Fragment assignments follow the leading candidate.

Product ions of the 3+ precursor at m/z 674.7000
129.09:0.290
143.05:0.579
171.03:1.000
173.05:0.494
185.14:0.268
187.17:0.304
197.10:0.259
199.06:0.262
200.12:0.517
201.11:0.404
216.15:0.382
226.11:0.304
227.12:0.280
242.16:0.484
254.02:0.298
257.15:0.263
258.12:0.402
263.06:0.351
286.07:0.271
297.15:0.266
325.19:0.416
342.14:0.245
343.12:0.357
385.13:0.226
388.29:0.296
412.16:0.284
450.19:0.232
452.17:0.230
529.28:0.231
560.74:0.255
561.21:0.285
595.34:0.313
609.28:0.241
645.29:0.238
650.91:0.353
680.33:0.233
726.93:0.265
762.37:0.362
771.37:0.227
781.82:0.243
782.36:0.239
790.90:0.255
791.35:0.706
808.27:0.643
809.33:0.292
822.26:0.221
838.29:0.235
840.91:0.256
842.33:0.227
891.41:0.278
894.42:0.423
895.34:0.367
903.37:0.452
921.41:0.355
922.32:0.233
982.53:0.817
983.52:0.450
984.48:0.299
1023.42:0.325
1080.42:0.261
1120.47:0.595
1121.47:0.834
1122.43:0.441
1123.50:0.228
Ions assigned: 129.09: y1-18; 143.05: a2; 171.03: b2; 242.16: b3; 257.15: y2-18; 343.12: b4; 388.29: y3; 452.17: b10^2; 645.29: y12-18^2; 781.82: y15-18^2; 791.35: y15^2; 840.91: y16^2; 891.41: y17^2; 903.37: b10; 982.53: y9; 983.52: y9+i
Hits:
1) VAATVESGTSHPLAEAILQK	90%
Calculated monoisotopic mass: 2021.0793 Da; Error: -0.6 ppm; Intensity explained: 31%; Organism: Trichodesmium erythraeum; Measured neutral mass: 2021.078 Da; Stretches of unproven order: V1-A2, E6-S10, P12-I17, L18-K20

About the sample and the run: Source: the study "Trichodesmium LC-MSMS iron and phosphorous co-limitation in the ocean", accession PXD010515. This sample is of Trichodesmium erythraeum IMS101 origin. Conditions of this sample: strain: IMS101. The peptides result from digestion with trypsin. The measurements were made on Orbitrap Fusion. Low-resolution MS/MS; allow 0.5 m/z on fragment masses.